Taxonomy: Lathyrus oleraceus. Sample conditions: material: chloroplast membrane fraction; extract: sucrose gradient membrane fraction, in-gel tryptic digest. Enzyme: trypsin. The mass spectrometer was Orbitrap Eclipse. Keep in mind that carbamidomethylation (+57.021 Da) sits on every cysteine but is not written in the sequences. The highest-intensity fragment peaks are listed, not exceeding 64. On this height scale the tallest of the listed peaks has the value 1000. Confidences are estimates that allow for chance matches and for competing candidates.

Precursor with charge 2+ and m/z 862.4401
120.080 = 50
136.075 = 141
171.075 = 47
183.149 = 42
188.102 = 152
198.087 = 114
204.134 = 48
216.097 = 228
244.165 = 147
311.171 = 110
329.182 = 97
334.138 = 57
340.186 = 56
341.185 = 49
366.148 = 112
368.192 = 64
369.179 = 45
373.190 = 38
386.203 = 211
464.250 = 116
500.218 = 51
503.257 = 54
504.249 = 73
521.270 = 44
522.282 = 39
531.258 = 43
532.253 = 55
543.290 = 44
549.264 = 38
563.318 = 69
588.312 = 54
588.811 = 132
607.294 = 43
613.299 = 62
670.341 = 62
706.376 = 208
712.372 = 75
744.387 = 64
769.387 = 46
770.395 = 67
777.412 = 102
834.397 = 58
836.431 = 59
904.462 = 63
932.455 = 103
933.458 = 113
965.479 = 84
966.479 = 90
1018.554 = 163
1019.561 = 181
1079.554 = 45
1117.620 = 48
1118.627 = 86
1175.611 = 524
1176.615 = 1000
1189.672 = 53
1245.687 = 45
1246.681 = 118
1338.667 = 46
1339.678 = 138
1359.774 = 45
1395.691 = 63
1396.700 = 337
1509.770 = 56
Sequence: NTLGYPIECLVGYPK - confident
PTMs: only the fixed ones | Chemical formula: C79H122N18O23S | Calculated mass: 1722.8651 Da | Precursor error: +0.3 ppm | Share of listed intensity explained: 41% | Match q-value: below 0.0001 | Source protein: Uncharacterized protein (KIW84_020886, A0A9D5B382) | Measured neutral mass: 1722.866 Da | Order taken from the database: N1-T2, P6-I7, C9-L10, G12-Y13, P14-K15
What each peak is:
136.075  imm. Y
188.102  a2
198.087  b2-H2O
216.097  b2
244.165  y2
311.171  b3-H2O
329.182  b3
340.186  PIE internal
368.192  b4-H2O
369.179  b4-NH3
373.190  CLV internal
386.203  b4
464.250  y4
500.218  PIEC internal
521.270  a5
531.258  b5-H2O
549.264  b5
563.318  y5
588.312  y10²⁺
613.299  PIECL internal
712.372  PIECLV internal
836.431  y7
965.479  y8
966.479  y8 iso1
1175.611  y10
1338.667  y11
1395.691  y12
Probable co-eluting peptide: FAM(ox)LGAVGAIAPEYLGK/2 at m/z 862.46, with y2 204.134, b3 366.148, b6 607.294, y6 706.376, y7 777.412, y10 1018.554, y11 1117.620, y13 1245.687